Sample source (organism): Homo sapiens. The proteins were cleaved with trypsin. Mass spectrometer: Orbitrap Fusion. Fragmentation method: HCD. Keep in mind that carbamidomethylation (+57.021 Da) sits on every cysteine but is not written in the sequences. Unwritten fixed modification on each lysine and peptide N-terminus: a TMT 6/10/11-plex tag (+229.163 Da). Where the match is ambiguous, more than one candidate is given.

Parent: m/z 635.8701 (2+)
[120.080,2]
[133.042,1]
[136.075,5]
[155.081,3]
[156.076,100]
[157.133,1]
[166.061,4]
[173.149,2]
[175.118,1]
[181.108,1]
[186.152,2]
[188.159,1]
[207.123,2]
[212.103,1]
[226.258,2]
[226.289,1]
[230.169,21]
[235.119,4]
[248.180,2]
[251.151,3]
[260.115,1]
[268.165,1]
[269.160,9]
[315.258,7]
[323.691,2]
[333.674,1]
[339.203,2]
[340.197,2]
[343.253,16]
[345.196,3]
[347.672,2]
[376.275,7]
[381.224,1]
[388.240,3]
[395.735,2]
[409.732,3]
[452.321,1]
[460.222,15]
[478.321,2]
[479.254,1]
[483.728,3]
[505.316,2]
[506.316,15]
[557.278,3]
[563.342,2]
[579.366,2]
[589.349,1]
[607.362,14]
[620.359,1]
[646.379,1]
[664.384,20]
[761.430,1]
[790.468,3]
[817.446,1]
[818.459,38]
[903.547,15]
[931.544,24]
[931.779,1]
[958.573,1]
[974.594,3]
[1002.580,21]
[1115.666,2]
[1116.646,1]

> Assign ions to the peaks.
156.08 y1, 269.16 y2, 340.20 y3, 343.25 b1, 506.32 b2, 607.36 b3, 664.38 b4, 761.43 b5, 818.46 b6, 931.54 b7, 1002.58 b8, 1115.67 b9, 251.15 y2-H2O, 589.35 b3-H2O, 646.38 b4-H2O, 315.26 a1, 478.32 a2, 579.37 a3, 790.47 a6, 903.55 a7, 155.08 GP internal, 212.10 GPG internal, 268.17 PGL internal, 339.20 PGLA internal, 136.08 Imm-Y, 230.17 whole tag

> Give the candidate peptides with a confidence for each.
LYTGPGLAIH - very high, 99%

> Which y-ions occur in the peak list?
y1, y2 and y3.